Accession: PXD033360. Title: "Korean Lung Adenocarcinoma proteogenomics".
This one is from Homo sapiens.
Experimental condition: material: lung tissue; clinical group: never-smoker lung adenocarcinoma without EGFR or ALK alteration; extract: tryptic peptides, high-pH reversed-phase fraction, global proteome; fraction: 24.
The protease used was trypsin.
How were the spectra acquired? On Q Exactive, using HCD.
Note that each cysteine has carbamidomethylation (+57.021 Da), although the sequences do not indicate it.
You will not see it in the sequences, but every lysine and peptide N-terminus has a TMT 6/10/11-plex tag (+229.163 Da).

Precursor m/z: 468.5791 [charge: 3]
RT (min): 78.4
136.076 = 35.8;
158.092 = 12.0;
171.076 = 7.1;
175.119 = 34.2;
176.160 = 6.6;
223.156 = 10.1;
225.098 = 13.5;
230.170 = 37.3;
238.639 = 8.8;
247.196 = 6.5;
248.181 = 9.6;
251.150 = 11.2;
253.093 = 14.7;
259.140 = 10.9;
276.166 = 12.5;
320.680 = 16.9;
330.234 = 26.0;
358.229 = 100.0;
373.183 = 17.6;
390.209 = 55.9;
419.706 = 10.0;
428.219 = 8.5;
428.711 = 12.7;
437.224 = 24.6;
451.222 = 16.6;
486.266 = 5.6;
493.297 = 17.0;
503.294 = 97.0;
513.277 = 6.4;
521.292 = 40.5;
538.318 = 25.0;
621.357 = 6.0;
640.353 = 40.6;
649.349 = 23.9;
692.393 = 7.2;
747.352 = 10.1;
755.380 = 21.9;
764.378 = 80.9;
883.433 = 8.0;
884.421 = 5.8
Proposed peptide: QYQDHLNTR
Confidence: near certain
PTMs: only the fixed ones
Molecular formula: C57[13C]4H95N18[15N]O19
Calculated monoisotopic mass: 1402.7156 Da
Cleavages seen: 8 of 8
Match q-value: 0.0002
Source protein: Spectrin beta chain, erythrocytic (SPTB, P11277)
Organism: Homo sapiens
Stretches of unproven order: none
Peaks accounted for: 136.076 imm(Y), 158.092 y1-NH3, 175.119 y1, 223.156 internal HL-CO, 225.098 internal DH-CO, 230.170 tag ion, 251.150 internal HL, 253.093 internal DH, 259.140 y2-NH3, 276.166 y2, 320.680 y5 2+, 330.234 a1, 358.229 b1, 373.183 y3-NH3, 390.209 y3, 451.222 b5 2+, 486.266 y4-NH3, 493.297 a2, 503.294 y4, 521.292 b2, 621.357 a3, 640.353 y5, 649.349 b3, 747.352 b4-NH3, 755.380 y6, 764.378 b4, 883.433 y7